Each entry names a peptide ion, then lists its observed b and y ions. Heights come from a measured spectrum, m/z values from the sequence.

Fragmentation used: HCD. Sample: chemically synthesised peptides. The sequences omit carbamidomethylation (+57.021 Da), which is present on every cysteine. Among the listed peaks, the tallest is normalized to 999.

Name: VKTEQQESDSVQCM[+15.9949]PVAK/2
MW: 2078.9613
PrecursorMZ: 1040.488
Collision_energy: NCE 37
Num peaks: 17
147.113 106 y1
218.150 525 y2
228.171 388 b2
317.218 84 y3
329.218 129 b3
414.271 999 y4
458.261 62 b4
561.307 104 y5
714.378 60 b6
721.337 98 y6
948.464 70 y8
1045.480 107 b9
1132.512 103 b10
1150.523 92 y10
1231.580 90 b11
1237.555 80 y11
1359.639 112 b12

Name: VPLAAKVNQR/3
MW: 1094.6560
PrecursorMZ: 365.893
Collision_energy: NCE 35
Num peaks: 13
175.119 999 y1
197.128 180 b2
303.178 185 y2
322.696 461 y5++
358.214 311 y6++
393.733 560 y7++
417.220 478 y3
450.275 585 y8++
498.801 143 y9++
516.289 662 y4
644.384 414 y5
715.421 445 y6
786.458 603 y7

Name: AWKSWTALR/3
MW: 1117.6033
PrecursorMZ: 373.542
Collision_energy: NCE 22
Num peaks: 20
144.605 7 y2++
175.119 77 y1
180.124 34 y3++
230.648 81 y4++
258.124 200 b2
288.203 276 y2
323.687 10 y5++
330.169 74 b5++
359.240 712 y3
380.692 37 b6++
386.219 16 b3
431.251 972 y7++
460.288 436 y4
473.251 30 b4
524.290 999 y8++
646.367 100 y5
659.330 51 b5
733.399 546 y6
760.378 22 b6
861.494 47 y7

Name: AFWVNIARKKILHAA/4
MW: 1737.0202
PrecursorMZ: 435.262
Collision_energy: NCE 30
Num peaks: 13
161.092 92 y2
219.113 160 b2
298.151 145 y3
411.235 80 y4
443.271 38 b11+++
445.286 152 y12+++
504.327 113 y9++
507.312 300 y13+++
556.335 58 y14+++
560.869 155 y10++
617.891 999 y11++
667.425 678 y12++
760.465 81 y13++